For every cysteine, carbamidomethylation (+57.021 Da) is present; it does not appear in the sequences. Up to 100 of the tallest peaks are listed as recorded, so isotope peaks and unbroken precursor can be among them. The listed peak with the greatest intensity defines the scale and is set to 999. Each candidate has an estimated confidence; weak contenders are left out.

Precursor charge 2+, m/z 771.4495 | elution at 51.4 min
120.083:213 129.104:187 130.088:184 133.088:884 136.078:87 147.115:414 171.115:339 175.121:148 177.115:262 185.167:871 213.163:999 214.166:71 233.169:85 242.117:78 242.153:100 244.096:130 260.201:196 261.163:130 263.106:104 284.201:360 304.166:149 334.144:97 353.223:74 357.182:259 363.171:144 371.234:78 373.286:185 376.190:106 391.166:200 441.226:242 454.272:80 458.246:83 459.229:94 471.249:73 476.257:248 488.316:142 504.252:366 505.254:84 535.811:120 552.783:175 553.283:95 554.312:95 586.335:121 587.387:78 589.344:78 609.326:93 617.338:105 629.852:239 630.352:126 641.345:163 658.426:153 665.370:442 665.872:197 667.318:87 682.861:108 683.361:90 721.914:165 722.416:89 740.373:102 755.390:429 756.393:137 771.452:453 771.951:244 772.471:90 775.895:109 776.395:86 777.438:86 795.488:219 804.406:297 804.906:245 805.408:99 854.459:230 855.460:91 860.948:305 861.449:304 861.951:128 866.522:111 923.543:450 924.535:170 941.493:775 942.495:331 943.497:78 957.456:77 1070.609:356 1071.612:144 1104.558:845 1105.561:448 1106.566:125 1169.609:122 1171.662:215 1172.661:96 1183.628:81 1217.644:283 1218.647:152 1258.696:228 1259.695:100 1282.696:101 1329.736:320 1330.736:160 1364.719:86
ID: VLASTFGAHAVDLLK (very high)
PTMs: none | Chemical formula: C71H116N18O20 | Error: +15.0 ppm | Share of listed intensity explained: 45% | Bond coverage: 14 of 14 | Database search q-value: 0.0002 | Organism: Carnobacterium divergens | Observed mass: 1540.884 Da
Explained peaks: 120.083: immonium F, 129.104: y1-H2O, 130.088: y1-NH3, 147.115: y1, 171.115: int AV, 185.167: a2, 213.163: b2, 214.166: b2 iso1, 260.201: y2, 284.201: b3, 353.223: b4-H2O, 371.234: b4, 373.286: y3, 454.272: b5-H2O, 488.316: y4, 535.811: y10++, 586.335: y11++, 587.387: y5, 629.852: y12++, 630.352: y12++ iso1, 658.426: y6, 665.370: y13++, 665.872: y13++ iso1, 721.914: y14++, 722.416: y14++ iso1, 771.452: precursor++, 771.951: precursor++ iso1, 795.488: y7, 866.522: y8, 923.543: y9, 1070.609: y10, 1071.612: y10 iso1, 1169.609: b12, 1171.662: y11, 1172.661: y11 iso1, 1258.696: y12, 1259.695: y12 iso1, 1282.696: b13, 1329.736: y13, 1330.736: y13 iso1

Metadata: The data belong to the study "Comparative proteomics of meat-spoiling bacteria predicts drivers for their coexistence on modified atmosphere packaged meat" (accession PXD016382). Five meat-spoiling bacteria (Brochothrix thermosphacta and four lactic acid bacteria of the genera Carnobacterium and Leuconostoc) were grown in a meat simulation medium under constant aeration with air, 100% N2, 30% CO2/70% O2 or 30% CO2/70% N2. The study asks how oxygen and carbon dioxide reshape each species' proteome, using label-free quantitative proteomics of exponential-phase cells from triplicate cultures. Conditions of this sample: material: bacterial cells; medium: meat simulation medium; time: exponential growth phase. Proteolytic enzyme: trypsin. Instrument = Q Exactive HF-X; fragmentation = HCD.